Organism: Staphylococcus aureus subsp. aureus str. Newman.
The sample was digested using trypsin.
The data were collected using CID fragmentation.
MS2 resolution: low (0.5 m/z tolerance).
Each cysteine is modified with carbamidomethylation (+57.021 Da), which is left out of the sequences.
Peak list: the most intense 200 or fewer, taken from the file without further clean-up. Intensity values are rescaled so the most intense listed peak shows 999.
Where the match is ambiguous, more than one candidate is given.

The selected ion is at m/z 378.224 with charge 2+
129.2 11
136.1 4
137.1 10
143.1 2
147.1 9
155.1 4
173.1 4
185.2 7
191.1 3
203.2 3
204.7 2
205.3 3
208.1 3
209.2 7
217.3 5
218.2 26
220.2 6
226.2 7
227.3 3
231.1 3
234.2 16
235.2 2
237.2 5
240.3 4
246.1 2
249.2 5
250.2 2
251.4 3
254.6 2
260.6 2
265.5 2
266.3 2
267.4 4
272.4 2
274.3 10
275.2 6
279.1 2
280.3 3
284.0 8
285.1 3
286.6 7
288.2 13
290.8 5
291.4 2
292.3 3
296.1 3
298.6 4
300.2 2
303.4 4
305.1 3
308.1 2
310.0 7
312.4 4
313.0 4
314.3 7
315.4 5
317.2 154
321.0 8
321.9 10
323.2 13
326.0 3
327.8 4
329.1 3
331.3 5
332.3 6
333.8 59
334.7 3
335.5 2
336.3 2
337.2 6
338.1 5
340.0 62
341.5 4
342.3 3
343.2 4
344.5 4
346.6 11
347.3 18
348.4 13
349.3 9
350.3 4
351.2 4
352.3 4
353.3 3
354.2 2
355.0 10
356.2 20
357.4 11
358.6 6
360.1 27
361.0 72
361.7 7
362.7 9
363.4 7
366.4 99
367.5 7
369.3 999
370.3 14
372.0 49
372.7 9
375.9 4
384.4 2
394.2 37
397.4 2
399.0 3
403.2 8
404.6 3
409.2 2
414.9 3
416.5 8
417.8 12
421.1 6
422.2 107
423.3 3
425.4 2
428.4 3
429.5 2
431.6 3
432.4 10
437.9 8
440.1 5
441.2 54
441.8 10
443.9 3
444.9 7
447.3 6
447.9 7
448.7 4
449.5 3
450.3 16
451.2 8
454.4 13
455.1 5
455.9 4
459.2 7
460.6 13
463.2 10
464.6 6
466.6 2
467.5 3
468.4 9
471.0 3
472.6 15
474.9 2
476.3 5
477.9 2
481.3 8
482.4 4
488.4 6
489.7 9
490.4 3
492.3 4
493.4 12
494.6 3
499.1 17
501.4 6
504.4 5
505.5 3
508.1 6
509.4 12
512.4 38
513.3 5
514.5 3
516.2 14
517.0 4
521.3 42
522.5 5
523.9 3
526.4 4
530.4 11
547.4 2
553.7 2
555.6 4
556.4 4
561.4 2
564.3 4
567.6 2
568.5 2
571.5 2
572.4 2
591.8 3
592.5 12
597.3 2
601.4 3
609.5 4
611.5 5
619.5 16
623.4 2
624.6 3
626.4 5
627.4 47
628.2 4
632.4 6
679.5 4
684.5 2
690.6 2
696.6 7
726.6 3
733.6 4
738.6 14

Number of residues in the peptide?
The peptide is 7 residues long.

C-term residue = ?
K = lysine.

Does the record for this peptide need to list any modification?
No, nothing to report.

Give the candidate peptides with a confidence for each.
QPNVVAK
ID confidence: 99%

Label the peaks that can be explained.
369.3  p-H2O²⁺
317.2  y(3)
422.2  b(4)-NH3
340.0  b(3)
627.4  y(6)
521.3  b(5)-NH3
512.4  y(5)-H2O
218.2  y(2)
513.3  y(5)-H2O M+1
628.2  y(6) M+1
423.3  b(4)-NH3 M+1

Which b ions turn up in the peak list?
b3.

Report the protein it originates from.
Alkaline shock response membrane anchor protein AmaP (NWMN_2088, A0A0H3K9V4), residues 111 to 117.